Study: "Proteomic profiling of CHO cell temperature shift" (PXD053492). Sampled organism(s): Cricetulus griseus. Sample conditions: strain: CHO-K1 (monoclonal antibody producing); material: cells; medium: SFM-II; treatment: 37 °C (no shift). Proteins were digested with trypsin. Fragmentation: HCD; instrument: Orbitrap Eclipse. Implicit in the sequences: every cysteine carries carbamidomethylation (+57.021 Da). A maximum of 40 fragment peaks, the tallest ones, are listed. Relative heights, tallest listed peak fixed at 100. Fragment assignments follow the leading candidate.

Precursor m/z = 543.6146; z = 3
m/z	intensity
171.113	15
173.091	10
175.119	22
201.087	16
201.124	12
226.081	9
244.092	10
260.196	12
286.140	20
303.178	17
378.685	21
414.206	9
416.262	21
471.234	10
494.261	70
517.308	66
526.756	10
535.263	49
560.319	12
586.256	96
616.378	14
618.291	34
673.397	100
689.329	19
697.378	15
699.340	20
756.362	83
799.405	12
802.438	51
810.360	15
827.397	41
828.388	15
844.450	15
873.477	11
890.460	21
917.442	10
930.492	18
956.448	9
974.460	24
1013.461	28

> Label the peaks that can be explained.
mz,ion
175.119,y1 +R
303.178,y2 +Q
416.262,y3 +L
517.308,y4 +T
616.378,y5 +V
673.397,y6 +G
802.438,y7 +E
873.477,y8 +A
930.492,y9 +G
471.234,b5
586.256,b6 +D
699.340,b7 +L
756.362,b8 +G
378.685,b8^2+
827.397,b9 +A
414.206,b9^2+
956.448,b10 +E
1013.461,b11 +G
799.405,a9
171.113,int LG
173.091,int AE-CO
201.087,int AE
201.124,int VT
244.092,int ADG
286.140,int DLG

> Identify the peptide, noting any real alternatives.
RADGADLGAEGVTLQR - 99%

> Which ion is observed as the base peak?
The peak at m/z 673.397 is y6: the last 6 residues (GVTLQR), charge 1+.

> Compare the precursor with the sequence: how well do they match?
That is an error of -3.6 ppm, since the calculated m/z is 543.6165.